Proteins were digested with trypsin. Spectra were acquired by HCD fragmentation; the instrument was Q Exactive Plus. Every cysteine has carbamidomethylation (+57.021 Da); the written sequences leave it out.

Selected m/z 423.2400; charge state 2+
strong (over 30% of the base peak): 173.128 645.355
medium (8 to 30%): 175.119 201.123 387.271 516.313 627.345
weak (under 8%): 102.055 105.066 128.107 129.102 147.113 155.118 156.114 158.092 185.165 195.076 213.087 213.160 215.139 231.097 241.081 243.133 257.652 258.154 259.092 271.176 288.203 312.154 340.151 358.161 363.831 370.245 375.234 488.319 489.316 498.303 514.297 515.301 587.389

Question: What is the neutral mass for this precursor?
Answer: Neutral mass = 2 × (m/z − 1.00728) = 844.465 Da.

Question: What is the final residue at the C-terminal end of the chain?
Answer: That is arginine (R).

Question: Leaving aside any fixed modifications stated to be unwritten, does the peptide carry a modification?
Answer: None to report.

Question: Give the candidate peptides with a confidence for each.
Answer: SLEEVLR (prob. 0.85); or SIEEVLR (prob. 0.15)

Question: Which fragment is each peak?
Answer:
- 175.119: y_1
- 288.203: y_2
- 387.271: y_3
- 516.313: y_4
- 645.355: y_5
- 201.123: b_2
- 158.092: y_1-NH3
- 271.176: y_2-NH3
- 370.245: y_3-NH3
- 498.303: y_4-H2O
- 627.345: y_5-H2O
- 312.154: b_3-H2O
- 173.128: a_2
- 185.165: int VL-CO
- 213.160: int VL
- 215.139: int LE-CO
- 231.097: int EE-CO
- 241.081: int EE-H2O
- 243.133: int LE
- 259.092: int EE
- 340.151: int EEV-H2O
- 358.161: int EEV
- 102.055: imm. E

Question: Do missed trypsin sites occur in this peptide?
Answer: No.